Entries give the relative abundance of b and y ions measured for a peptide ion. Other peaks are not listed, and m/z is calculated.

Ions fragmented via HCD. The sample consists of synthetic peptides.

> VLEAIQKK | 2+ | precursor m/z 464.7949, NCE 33
-----
147.1128:0.15 [y1]
213.1598:0.32 [b2]
275.2078:0.20 [y2]
342.2024:0.05 [b3]
358.7187:0.02 [y6^2]
403.2664:0.14 [y3]
413.2395:0.04 [b4]
415.2607:0.20 [y7^2]
516.3504:0.14 [y4]
587.3875:0.40 [y5]
716.4301:1.00 [y6]
829.5142:0.31 [y7]
-----

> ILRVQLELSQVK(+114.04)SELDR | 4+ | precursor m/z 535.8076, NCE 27
-----
175.1190:0.11 [y1]
227.1754:0.09 [b2]
241.6761:0.01 [b4^2]
290.1459:0.10 [y2]
305.7054:0.27 [b5^2]
310.1559:0.02 [y5^2]
362.2474:0.13 [b6^2]
383.2765:0.06 [b3]
392.5387:0.01 [y9^3]
403.2299:0.21 [y3]
426.7687:0.31 [b7^2]
430.2334:0.03 [y10^3]
431.2249:0.31 [y6^2]
480.7591:0.22 [y7^2]
482.3449:0.05 [b4]
483.3108:0.13 [b8^2]
507.9752:0.04 [b12^3]
510.9423:0.02 [y12^3]
526.8268:0.08 [b9^2]
532.2725:0.21 [y4]
544.7884:0.10 [y8^2]
588.3044:0.57 [y9^2]
590.8561:0.10 [b10^2]
610.4035:0.48 [b5]
619.3046:1.00 [y5]
638.6849:0.56 [y15^3]
640.3903:0.07 [b11^2]
644.8464:0.60 [y10^2]
676.3796:0.83 [y16^3]
709.3677:0.24 [y11^2]
723.4875:0.23 [b6]
765.9097:0.14 [y12^2]
852.5302:0.34 [b7]
861.4424:0.37 [y6]
960.5109:0.15 [y7]
965.6143:0.07 [b8]
1052.6462:0.03 [b9]
1088.5695:0.03 [y8]
1175.6014:0.03 [y9]
1180.7048:0.04 [b10]
-----

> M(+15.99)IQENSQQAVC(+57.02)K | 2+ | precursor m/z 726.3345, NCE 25
-----
147.1128:0.15 [y1]
261.1267:0.57 [b2]
307.1435:1.00 [y2]
389.1853:0.45 [b3]
406.2119:0.37 [y3]
477.2490:0.40 [y4]
518.2279:0.22 [b4]
596.2748:0.32 [y10^2]
605.3076:0.21 [y5]
632.2708:0.13 [b5]
652.8168:0.03 [y11^2]
719.3029:0.09 [b6]
733.3661:0.16 [y6]
820.3982:0.32 [y7]
847.3615:0.06 [b7]
934.4411:0.49 [y8]
975.4200:0.09 [b8]
1046.4572:0.22 [b9]
1063.4836:0.70 [y9]
1145.5255:0.20 [b10]
1191.5422:1.00 [y10]
1304.6263:0.06 [y11]
1305.5562:0.07 [b11]
-----

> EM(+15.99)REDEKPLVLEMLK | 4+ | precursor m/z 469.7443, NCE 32
-----
147.1128:0.66 [y1]
260.1969:0.60 [y2]
317.1856:0.12 [y5^2]
339.1316:0.03 [b5^2]
366.7198:0.02 [y6^2]
391.2374:0.61 [y3]
467.7004:0.04 [b7^2]
471.7883:0.04 [y8^2]
516.2267:0.06 [b8^2]
520.2800:1.00 [y4]
572.7688:0.19 [b9^2]
622.3030:0.15 [b10^2]
633.3640:0.87 [y5]
677.2559:0.11 [b5]
678.8450:0.02 [b11^2]
732.4324:0.10 [y6]
806.2985:0.18 [b6]
845.5165:0.02 [y7]
934.3935:0.09 [b7]
942.5693:0.05 [y8]
-----

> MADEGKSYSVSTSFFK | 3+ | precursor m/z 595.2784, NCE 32
-----
147.1128:0.26 [y1]
203.0849:0.55 [b2]
294.1812:0.45 [y2]
315.1683:0.06 [y5^2]
318.1118:0.17 [b3]
360.1551:0.01 [b7^2]
441.2496:0.20 [y3]
447.1544:0.05 [b4]
485.2028:0.02 [b9^2]
504.1759:0.02 [b5]
528.2817:0.28 [y4]
629.3293:0.29 [y5]
632.2708:0.04 [b6]
640.8297:0.13 [y11^2]
669.3405:0.30 [y12^2]
716.3614:1.00 [y6]
719.3029:0.08 [b7]
733.8618:0.25 [y13^2]
791.3752:0.59 [y14^2]
815.4298:0.25 [y7]
826.8937:0.74 [y15^2]
882.3662:0.03 [b8]
902.4618:0.40 [y8]
969.3982:0.12 [b9]
1065.5251:0.24 [y9]
1068.4667:0.02 [b10]
1152.5571:0.51 [y10]
1280.6521:0.02 [y11]
1337.6736:0.03 [y12]
-----

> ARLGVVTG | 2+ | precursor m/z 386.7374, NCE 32
-----
177.0870:0.64 [y2]
228.1455:0.05 [b2]
341.2296:0.01 [b3]
349.2214:0.06 [b7^2]
398.2510:0.18 [b4]
497.3195:1.00 [b5]
596.3879:0.69 [b6]
-----

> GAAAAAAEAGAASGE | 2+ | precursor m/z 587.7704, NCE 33
-----
129.0659:0.17 [b2]
148.0604:0.93 [y1]
200.1030:0.68 [b3]
205.0819:1.00 [y2]
271.1401:0.64 [b4]
292.1139:0.51 [y3]
342.1772:0.63 [b5]
363.1510:0.20 [y4]
413.2143:0.50 [b6]
434.1881:0.05 [y5]
484.2514:0.23 [b7]
491.2096:0.13 [y6]
562.2467:0.18 [y7]
613.2940:0.32 [b8]
684.3311:0.17 [b9]
691.2893:0.05 [y8]
741.3526:0.23 [b10]
762.3264:0.04 [y9]
812.3897:0.17 [b11]
833.3635:0.02 [y10]
883.4268:0.05 [b12]
970.4589:0.02 [b13]
-----